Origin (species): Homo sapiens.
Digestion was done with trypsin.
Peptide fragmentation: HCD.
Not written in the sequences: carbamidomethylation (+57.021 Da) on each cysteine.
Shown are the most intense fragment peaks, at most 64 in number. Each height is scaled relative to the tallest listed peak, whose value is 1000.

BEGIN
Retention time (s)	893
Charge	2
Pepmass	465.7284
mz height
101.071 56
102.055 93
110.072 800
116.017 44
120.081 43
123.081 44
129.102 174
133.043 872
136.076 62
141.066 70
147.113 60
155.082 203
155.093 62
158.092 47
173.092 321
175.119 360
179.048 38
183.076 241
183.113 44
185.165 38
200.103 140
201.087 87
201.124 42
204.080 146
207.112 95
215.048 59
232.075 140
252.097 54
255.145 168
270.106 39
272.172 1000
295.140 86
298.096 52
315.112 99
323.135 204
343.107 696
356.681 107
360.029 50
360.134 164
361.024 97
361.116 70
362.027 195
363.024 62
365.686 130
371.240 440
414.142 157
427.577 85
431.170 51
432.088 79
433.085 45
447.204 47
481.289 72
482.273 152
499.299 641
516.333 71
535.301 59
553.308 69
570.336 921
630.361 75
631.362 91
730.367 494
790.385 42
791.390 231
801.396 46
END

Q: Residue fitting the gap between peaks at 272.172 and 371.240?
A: Observed 99.068, residue mass 99.068, matched to valine (V).

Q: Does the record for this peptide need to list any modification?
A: Modifications to report: none.

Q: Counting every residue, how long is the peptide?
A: The peptide is 8 residues long.

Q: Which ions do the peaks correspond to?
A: y(1) +R = 175.119; y(2) +P = 272.172; y(3) +V = 371.240; y(4) +Q = 499.299; y(5) +A = 570.336; y(6) +C = 730.367; y(6)^2 = 365.686; y(7) +A = 801.396; b(2) +EA = 201.087; b(3) +C = 361.116; y(1)-17 = 158.092; y(2)-17 = 255.145; y(4)-18 = 481.289; y(4)-17 = 482.273; y(5)-17 = 553.308; b(2)-18 = 183.076; b(3)-18 = 343.107; b(4)-18 = 414.142; a(1) = 102.055; a(2) = 173.092; int. AQ = 200.103; int. AC-28 = 204.080; int. AC = 232.075; int. CAQ = 360.134; int. ACAQ = 431.170; imm(Q) = 101.071; imm(C(cam)) = 133.043

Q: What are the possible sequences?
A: EACAQVPR (prob. 99%)

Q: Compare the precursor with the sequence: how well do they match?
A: Calculated m/z: 465.7267; error: +3.6 ppm.